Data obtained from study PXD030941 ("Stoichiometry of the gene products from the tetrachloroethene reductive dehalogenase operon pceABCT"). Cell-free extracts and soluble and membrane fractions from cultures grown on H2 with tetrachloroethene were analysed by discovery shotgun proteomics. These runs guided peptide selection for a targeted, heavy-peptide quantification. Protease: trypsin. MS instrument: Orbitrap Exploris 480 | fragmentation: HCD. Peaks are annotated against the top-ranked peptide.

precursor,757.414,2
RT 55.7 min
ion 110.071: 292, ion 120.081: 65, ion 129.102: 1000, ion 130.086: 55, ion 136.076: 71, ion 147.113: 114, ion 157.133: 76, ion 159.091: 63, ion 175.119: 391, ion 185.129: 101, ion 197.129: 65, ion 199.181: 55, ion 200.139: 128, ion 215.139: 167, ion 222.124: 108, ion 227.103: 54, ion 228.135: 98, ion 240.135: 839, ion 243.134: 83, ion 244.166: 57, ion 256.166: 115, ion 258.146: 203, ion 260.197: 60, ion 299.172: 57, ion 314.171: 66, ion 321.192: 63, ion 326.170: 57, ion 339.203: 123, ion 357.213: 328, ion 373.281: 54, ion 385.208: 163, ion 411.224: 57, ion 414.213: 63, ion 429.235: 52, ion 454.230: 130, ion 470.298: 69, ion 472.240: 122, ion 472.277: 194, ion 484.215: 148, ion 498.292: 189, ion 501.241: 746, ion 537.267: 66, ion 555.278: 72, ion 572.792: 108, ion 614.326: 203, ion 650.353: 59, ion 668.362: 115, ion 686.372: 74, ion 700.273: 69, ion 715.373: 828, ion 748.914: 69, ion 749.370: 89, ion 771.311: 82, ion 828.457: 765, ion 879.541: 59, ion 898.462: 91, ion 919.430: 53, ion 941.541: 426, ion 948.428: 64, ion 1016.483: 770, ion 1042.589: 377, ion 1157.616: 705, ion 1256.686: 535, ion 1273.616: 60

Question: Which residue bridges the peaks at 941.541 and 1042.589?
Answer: The distance between the peaks is 101.048, which fits the residue mass of threonine (T), 101.048.

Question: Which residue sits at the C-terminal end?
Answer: Arginine, R.

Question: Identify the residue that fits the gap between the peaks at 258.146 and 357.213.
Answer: The spacing of 99.067 matches valine (V), whose residue mass is 99.068.

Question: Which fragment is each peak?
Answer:
m/z 175.119: y1 +R
m/z 501.241: y4 +PND
m/z 614.326: y5 +I
m/z 715.373: y6 +T
m/z 828.457: y7 +I
m/z 941.541: y8 +L
m/z 1042.589: y9 +T
m/z 1157.616: y10 +D
m/z 1256.686: y11 +V
m/z 258.146: b2 +EK
m/z 357.213: b3 +V
m/z 472.240: b4 +D
m/z 686.372: b6 +TL
m/z 484.215: y4-NH3
m/z 240.135: b2-H2O
m/z 339.203: b3-H2O
m/z 454.230: b4-H2O
m/z 555.278: b5-H2O
m/z 668.362: b6-H2O
m/z 498.292: b9-H2O²⁺
m/z 197.129: internal-TL-H2O
m/z 215.139: internal-TL
m/z 429.235: internal-VDTL

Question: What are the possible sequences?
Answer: EKVDTLITIPNDR
Reliability: almost certain, 99%

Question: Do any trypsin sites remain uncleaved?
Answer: 1, C-terminal to K2.

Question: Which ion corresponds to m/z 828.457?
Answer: For m/z 828.457, the assignment is y7: the last 7 residues (ITIPNDR), charge 1+.

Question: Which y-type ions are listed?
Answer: y1, y4, y5, y6, y7, y8, y9, y10 and y11.